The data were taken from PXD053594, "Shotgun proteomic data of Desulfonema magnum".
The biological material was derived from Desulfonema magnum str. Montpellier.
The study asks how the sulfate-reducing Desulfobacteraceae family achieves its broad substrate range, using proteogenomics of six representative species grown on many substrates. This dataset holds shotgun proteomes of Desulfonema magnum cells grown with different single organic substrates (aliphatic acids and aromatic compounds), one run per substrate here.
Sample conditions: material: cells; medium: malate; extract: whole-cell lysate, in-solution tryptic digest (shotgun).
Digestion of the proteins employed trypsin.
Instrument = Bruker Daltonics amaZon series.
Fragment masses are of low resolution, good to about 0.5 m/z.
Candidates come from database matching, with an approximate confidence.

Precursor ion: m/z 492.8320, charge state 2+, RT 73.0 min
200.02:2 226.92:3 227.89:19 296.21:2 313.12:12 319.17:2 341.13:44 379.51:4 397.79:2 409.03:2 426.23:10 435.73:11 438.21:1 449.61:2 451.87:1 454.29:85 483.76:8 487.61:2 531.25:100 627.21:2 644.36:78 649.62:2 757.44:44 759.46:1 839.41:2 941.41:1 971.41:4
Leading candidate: ARILRDLK, probability 75%
Peak labels: 531.25 y4 | 644.36 y5 | 757.44 y6 | 379.51 y6^2 | 341.13 b3 | 454.29 b4 | 627.21 y5-NH3 | 200.02 a2 | 313.12 a3 | 426.23 a4 | 227.89 b4^2 or b2 | 483.76 prec-H2O^2